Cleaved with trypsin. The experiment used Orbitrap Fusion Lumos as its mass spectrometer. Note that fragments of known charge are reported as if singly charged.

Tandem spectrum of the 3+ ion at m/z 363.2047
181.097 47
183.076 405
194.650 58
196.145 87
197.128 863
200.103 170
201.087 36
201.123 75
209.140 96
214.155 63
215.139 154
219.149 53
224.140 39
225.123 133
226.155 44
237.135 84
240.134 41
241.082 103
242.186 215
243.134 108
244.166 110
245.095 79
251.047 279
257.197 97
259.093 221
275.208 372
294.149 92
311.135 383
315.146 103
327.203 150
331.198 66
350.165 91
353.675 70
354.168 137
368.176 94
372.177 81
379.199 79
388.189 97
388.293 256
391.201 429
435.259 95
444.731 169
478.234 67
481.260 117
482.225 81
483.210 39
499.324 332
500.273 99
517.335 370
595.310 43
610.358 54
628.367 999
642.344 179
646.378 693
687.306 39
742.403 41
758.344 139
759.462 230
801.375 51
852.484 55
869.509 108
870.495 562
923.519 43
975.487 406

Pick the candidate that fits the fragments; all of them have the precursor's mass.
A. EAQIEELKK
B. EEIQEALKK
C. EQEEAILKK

A, which is EAQIEELKK.

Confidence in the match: 99%
Fragment ions:
b2-H2O	183.076
y3(2+)	194.650
internal AQ	200.103
b2	201.087
internal IE-CO	215.139
internal IE-H2O	225.123
internal EE-H2O	241.082
internal LK	242.186
internal IE	243.134
y2-H2O	257.197
internal EE	259.093
y2	275.208
b3-H2O	311.135
internal IEE-H2O	354.168
internal IEE	372.177
y3	388.293
y7-H2O(2+)	435.259
y4-H2O	499.324
internal EELK	500.273
y4	517.335
y5-H2O	628.367
y5	646.378
y6	759.462
y7-H2O	869.509
y7-NH3	870.495